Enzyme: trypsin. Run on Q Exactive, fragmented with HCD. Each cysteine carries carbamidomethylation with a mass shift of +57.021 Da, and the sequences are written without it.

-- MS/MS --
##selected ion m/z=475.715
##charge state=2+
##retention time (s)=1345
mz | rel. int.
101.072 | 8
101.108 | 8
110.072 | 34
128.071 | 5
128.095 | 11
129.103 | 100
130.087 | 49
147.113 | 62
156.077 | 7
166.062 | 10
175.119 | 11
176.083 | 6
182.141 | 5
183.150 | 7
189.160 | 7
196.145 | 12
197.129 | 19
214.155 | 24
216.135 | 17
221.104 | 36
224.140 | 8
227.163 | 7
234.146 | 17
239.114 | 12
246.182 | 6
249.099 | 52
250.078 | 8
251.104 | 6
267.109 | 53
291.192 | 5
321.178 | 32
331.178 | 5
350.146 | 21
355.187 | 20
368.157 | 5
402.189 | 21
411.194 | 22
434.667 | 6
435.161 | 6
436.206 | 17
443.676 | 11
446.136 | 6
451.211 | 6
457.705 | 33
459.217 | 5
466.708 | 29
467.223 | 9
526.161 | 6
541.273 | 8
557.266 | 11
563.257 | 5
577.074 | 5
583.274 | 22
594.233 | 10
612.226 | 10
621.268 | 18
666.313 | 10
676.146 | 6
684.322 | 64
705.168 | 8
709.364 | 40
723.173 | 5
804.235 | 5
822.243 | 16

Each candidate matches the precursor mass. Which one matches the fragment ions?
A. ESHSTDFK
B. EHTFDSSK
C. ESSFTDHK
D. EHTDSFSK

EHTFDSSK, labeled B.

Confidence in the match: 99%
Interpreted peaks: 147.11 is y1, 234.15 is y2, 321.18 is y3, 436.21 is y4, 583.27 is y5, 684.32 is y6, 411.19 is y7^2, 267.11 is b2, 368.16 is b3, 129.10 is y1-H2O, 130.09 is y1-NH3, 216.14 is y2-H2O, 666.31 is y6-H2O, 402.19 is y7-H2O^2, 249.10 is b2-H2O, 350.15 is b3-H2O, 239.11 is a2, 466.71 is precursor-H2O^2, 101.11 is immonium K, 110.07 is immonium H